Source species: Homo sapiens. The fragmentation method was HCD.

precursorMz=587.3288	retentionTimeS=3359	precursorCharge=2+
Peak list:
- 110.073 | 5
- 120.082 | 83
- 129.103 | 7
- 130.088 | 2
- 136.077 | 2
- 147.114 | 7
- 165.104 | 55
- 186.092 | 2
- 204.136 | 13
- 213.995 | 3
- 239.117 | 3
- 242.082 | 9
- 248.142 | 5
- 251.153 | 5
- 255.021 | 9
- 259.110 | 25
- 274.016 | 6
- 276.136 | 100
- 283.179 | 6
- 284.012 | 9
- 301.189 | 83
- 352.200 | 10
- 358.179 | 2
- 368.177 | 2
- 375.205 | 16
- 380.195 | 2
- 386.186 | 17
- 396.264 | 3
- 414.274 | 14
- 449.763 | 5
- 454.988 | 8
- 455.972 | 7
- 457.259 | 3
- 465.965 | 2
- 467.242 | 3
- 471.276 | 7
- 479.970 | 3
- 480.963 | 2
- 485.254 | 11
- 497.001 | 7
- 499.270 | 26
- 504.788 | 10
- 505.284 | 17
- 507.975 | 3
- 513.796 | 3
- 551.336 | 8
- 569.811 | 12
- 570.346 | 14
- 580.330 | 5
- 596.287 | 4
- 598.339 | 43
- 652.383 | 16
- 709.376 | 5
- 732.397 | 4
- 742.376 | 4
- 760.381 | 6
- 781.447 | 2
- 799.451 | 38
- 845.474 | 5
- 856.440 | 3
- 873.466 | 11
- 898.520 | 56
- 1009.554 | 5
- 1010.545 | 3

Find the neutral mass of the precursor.
(m/z − 1.00728) × 2 = 1172.643 Da.

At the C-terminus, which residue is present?
That is lysine (K).

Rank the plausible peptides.
FQVFTHLPGK - 99%

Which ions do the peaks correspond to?
110.07 immonium H; 120.08 immonium F; 129.10 y1-H2O; 130.09 y1-NH3; 147.11 y1; 204.14 y2; 239.12 TH internal; 248.14 a2; 251.15 HL internal; 259.11 b2-NH3; 276.14 b2; 283.18 y3-H2O; 301.19 y3; 352.20 THL internal; 358.18 b3-NH3; 368.18 FTH-H2O internal; 375.21 b3; 386.19 FTH internal; 396.26 y4-H2O; 414.27 y4; 449.76 y8++; 485.25 VFTH internal; 499.27 FTHL internal; 504.79 y9-H2O++; 505.28 y9-NH3++; 513.80 y9++; 551.34 y5; 652.38 y6; 742.38 b6-H2O; 760.38 b6; 781.45 y7-H2O; 799.45 y7; 845.47 a7; 856.44 b7-NH3; 873.47 b7; 898.52 y8; 1009.55 y9-NH3

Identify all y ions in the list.
y1, y2, y3, y4, y5, y6, y7, y8 and y9.